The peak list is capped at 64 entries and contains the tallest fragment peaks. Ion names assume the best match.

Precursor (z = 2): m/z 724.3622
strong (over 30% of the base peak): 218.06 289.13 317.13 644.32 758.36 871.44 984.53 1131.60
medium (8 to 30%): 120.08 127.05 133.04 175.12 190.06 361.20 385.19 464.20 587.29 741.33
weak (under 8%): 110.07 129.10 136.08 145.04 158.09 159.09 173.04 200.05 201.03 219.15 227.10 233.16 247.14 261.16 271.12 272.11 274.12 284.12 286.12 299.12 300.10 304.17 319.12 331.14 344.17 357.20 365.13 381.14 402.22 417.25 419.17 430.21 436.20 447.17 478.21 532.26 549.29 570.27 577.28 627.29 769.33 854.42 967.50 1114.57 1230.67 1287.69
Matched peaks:
317.13 → b3
218.06 → b2
871.44 → y7
1131.60 → y9
758.36 → y6
984.53 → y8
289.13 → a3
644.32 → y5
361.20 → y2
120.08 → immonium F
175.12 → y1
464.20 → b4
190.06 → a2
587.29 → y4
133.04 → a1
741.33 → y6-NH3
233.16 → internal FL-CO
304.17 → internal GVF
261.16 → internal FL
627.29 → y5-NH3
436.20 → a4
1230.67 → y10
549.29 → a5
854.42 → y7-NH3
344.17 → y2-NH3
1114.57 → y9-NH3
570.27 → y4-NH3
247.14 → internal VF
1287.69 → y11
577.28 → b5
967.50 → y8-NH3
417.25 → internal GVFL
219.15 → internal VF-CO
299.12 → b3-H2O
159.09 → immonium W
284.12 → internal GPE
158.09 → y1-NH3
227.10 → internal PE
200.05 → b2-H2O
Peptide call: C(+57.02)GVFLLNGPEWR
Match probability: 99%
Theoretical neutral mass: 1446.7078 Da
Error: +1.4 ppm
Intensity explained: 89%
Bond coverage: 10 of 11
Stretches of unproven order: P9-E10

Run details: Sample: Homo sapiens. Sample details: clinical group: histologically normal; time: adult; material: adrenal gland; extract: SDS-PAGE gel protein fractionation; method: gel fractionation, LTQ Orbitrap Velos; fraction: 07. The protein sample was treated with trypsin for digestion. For these spectra the fragmentation method was HCD.